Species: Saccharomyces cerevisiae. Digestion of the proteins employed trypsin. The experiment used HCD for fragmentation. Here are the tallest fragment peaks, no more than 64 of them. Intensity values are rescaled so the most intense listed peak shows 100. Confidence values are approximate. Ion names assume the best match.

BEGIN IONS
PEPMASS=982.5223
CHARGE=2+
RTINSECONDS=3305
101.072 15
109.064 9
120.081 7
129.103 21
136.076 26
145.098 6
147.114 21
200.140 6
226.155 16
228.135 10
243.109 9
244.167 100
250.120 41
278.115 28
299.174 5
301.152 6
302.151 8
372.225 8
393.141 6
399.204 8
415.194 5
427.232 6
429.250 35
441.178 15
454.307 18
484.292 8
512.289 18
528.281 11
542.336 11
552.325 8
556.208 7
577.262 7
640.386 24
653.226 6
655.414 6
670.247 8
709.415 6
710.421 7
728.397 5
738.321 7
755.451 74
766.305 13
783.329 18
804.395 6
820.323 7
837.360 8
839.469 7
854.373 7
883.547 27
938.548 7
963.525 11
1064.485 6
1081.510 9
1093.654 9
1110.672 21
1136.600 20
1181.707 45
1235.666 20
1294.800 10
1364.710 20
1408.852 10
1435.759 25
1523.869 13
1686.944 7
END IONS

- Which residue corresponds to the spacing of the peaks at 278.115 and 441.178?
  The spacing of 163.063 matches tyrosine (Y), whose residue mass is 163.063.

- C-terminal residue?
  Residue: lysine (K).

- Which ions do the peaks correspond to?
  147.114 [y1], 244.167 [y2], 454.307 [y4], 755.451 [y7], 883.547 [y8], 1110.672 [y10], 1181.707 [y11], 1294.800 [y12], 1408.852 [y13], 1523.869 [y14], 1686.944 [y15], 278.115 [b2], 441.178 [b3], 556.208 [b4], 670.247 [b5], 783.329 [b6], 854.373 [b7], 1081.510 [b9], 804.395 [b14²⁺], 129.103 [y1-H2O], 226.155 [y2-H2O], 1093.654 [y10-NH3], 653.226 [b5-NH3], 766.305 [b6-NH3], 837.360 [b7-NH3], 1064.485 [b9-NH3], 250.120 [a2], 200.140 [internal-NL-CO], 228.135 [internal-NL], 299.174 [internal-NLA], 302.151 [internal-PGF], 393.141 [internal-YDN], 399.204 [internal-PGFP], 427.232 [internal-NLAQ], 512.289 [internal-PGFPI], 101.072 [immonium Q], 120.081 [immonium F], 136.076 [immonium Y]

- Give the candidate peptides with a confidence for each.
  NYYDNLAQVKPGFPIPK
Confidence: confident